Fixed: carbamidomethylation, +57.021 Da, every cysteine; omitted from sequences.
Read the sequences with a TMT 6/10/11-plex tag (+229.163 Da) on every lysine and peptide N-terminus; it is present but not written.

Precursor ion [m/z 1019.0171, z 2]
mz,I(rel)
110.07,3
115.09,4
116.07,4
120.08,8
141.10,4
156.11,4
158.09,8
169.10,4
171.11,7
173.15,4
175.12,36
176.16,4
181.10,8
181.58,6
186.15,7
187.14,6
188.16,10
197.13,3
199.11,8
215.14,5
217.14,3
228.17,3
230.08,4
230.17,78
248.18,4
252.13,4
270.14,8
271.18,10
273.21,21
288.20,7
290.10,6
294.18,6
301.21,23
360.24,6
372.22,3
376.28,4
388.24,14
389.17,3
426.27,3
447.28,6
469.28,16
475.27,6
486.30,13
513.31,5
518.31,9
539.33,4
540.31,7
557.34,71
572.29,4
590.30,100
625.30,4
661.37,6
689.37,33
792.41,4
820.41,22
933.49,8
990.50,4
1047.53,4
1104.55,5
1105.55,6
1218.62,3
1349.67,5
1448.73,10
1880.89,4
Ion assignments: 175.12 y1, 288.20 y2, 486.30 y4, 557.34 y5, 990.50 y10, 301.21 b1, 388.24 b2, 475.27 b3, 590.30 b4, 689.37 b5, 820.41 b6, 933.49 b7, 1047.53 b8, 1104.55 b9, 158.09 y1-NH3, 271.18 y2-NH3, 372.22 y3-NH3, 469.28 y4-NH3, 539.33 y5-H2O, 540.31 y5-NH3, 572.29 b4-H2O, 273.21 a1, 360.24 a2, 447.28 a3, 661.37 a5, 792.41 a6, 141.10 int AP-CO, 169.10 int AP, 171.11 int PT-CO, 181.10 int PT-H2O, 187.14 int TL-CO, 197.13 int TL-H2O, 199.11 int PT, 215.14 int TL, 230.08 int GGD, 252.13 int APT-H2O, 270.14 int APT, 290.10 int SSD, 389.17 int SSDV, 120.08 imm F, 230.17 tag ion, 1105.55 b9 M+1
Proposed peptide: ASSDVMLNGFGGDAPTLR
Est. probability: 99%
Mods: only the fixed ones
Molecular formula: C84[13C]4H142N23[15N]O29S
Calculated mass: 2036.0200 Da
Precursor error: -0.2 ppm
Explained intensity: 85%
Cleavages seen: 13 of 17
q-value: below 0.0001
From protein: Ankyrin-2 (Ank2, Q8C8R3)
Organism: Mus musculus
Neutral mass: 2036.020 Da

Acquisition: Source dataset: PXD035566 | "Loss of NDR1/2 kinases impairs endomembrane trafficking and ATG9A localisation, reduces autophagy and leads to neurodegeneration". In terms of species, the sample is from Mus musculus. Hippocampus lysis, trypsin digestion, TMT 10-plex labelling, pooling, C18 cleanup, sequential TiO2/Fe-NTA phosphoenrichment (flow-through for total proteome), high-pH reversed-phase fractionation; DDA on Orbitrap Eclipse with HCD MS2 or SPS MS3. Experimental condition: strain: C57BL/6J background; material: hippocampus; time: postnatal day 20; extract: total proteome (phospho-enrichment flow-through), high-pH reversed-phase fraction; tmt mix: 5 control and 5 Ndr1/2 double knockout hippocampi; fraction: high-pH fraction 4. The digesting enzyme was trypsin. Recorded with HCD fragmentation (instrument: Orbitrap Eclipse).